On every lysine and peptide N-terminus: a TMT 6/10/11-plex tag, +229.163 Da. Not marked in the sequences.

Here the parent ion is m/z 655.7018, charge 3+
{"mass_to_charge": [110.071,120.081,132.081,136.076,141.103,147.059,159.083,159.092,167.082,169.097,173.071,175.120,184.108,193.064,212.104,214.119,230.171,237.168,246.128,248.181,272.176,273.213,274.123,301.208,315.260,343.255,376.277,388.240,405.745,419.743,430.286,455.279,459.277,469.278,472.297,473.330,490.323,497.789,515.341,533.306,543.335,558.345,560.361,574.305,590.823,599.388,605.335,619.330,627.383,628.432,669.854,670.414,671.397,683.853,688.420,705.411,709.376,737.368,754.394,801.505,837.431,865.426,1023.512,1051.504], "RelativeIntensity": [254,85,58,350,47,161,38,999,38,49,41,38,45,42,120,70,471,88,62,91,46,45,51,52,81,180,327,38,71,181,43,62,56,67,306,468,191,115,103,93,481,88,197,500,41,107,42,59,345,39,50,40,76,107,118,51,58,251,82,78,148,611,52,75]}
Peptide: ASADYQWLLQSPK 0.99
PTMs: only the fixed ones
Chemical formula: C85[13C]8H143N19[15N]2O25
Intensity explained: 59%
Bond coverage: 12 of 12
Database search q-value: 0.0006
Taxon: Homo sapiens
Precursor neutral mass: 1964.084 Da
Ions assigned:
* 136.076 = Imm-Y
* 159.092 = Imm-W
* 230.171 = whole tag
* 237.168 = y2(2+)
* 273.213 = a1
* 301.208 = b1
* 376.277 = y1
* 388.240 = b2
* 459.277 = b3
* 473.330 = y2
* 543.335 = y3-17
* 560.361 = y3
* 574.305 = b4
* 670.414 = y4-18
* 671.397 = y4-17
* 688.420 = y4
* 709.376 = a5
* 737.368 = b5
* 801.505 = y5
* 837.431 = a6
* 865.426 = b6
* 1023.512 = a7
* 1051.504 = b7

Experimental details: The sample is from Homo sapiens. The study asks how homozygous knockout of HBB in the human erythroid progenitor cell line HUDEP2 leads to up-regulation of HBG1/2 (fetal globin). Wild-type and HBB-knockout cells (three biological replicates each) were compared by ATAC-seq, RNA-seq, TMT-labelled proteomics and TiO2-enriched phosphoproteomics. Proteins were proteolysed with trypsin. Mass spectrometer: LTQ Orbitrap. Fragmentation method: HCD.